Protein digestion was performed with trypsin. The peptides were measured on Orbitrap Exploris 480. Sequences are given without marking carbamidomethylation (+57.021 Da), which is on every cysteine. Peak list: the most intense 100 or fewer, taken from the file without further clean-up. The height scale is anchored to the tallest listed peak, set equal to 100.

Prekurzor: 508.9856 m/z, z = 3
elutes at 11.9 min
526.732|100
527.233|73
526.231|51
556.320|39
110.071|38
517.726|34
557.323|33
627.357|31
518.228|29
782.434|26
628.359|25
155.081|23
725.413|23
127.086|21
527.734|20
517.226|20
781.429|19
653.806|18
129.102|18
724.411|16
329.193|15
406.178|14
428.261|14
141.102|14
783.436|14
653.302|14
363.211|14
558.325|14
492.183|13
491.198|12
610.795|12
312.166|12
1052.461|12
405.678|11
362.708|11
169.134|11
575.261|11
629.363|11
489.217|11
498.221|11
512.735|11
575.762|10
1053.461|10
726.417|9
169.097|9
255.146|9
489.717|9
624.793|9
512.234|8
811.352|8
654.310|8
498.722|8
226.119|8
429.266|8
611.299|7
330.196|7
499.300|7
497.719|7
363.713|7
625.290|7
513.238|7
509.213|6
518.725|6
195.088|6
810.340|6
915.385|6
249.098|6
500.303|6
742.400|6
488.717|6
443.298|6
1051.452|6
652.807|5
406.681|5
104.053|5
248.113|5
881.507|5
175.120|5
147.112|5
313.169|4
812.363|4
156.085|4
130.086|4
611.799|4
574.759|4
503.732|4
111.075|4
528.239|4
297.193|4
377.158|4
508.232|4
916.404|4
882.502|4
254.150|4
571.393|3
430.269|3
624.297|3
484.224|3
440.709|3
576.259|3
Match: RLQVNMLVKPAKK (0.90)
PTMs: none; Molecular formula: C68H125N21O16S; Monoisotopic mass: 1523.9334 Da; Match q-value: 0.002; Precursor neutral mass: 1523.935 Da; Stretches of unproven order: R1-M6, L7-V8, P10-K12
Ions assigned:
127.086,b2-NH3^2
129.102,y1-H2O
742.400,b6
443.298,y4
104.053,immonium M
147.112,y1
130.086,y1-NH3
571.393,y5